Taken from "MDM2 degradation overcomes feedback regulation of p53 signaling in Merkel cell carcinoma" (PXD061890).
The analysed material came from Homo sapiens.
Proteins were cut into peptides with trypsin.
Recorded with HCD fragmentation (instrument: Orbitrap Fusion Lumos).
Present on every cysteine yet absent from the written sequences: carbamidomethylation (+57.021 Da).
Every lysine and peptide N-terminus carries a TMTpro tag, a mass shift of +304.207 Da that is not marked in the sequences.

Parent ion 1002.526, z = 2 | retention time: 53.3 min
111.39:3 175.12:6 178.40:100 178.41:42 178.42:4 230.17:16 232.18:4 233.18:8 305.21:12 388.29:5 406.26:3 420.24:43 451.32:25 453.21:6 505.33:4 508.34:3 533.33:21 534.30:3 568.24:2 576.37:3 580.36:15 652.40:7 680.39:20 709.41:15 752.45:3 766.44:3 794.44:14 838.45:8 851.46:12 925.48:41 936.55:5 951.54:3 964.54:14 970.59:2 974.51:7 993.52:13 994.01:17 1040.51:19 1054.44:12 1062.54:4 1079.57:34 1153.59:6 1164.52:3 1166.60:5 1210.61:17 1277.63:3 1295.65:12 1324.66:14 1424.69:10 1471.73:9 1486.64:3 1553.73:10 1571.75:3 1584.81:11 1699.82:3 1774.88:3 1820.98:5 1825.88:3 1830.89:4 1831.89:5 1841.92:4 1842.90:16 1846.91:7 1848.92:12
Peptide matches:
- DLFNGLDSEEEK [high]
Mods: only the fixed ones
Chemical formula: C75[13C]14H140N16[15N]4O31
Calculated monoisotopic mass: 2003.0344 Da
Intensity explained: 59%
Cleavages seen: 11 of 11
Protein: LysM and putative peptidoglycan-binding domain-containing protein 1 (LYSMD1, Q96S90)
Protein positions: 92-103
Species: Homo sapiens
Measured neutral mass: 2003.037 Da
Stretches of unproven order: none
Peaks accounted for: y1 451.32; y2 580.36; y3 709.41; y4 838.45; y5 925.48; y6 1040.51; y7 1153.59; y8 1210.61; y9 1324.66; y10 1471.73; y11 1584.81; b1 420.24; b2 533.33; b3 680.39; b4 794.44; b5 851.46; b6 964.54; b7 1079.57; b8 1166.60; b9 1295.65; b10 1424.69; b11 1553.73; b7-NH3 1062.54; b9-H2O 1277.63; a2 505.33; a3 652.40; a4 766.44; a6 936.55; precursor-H2O^2+ 993.52; precursor-NH3^2+ 994.01; cleaved tag 305.21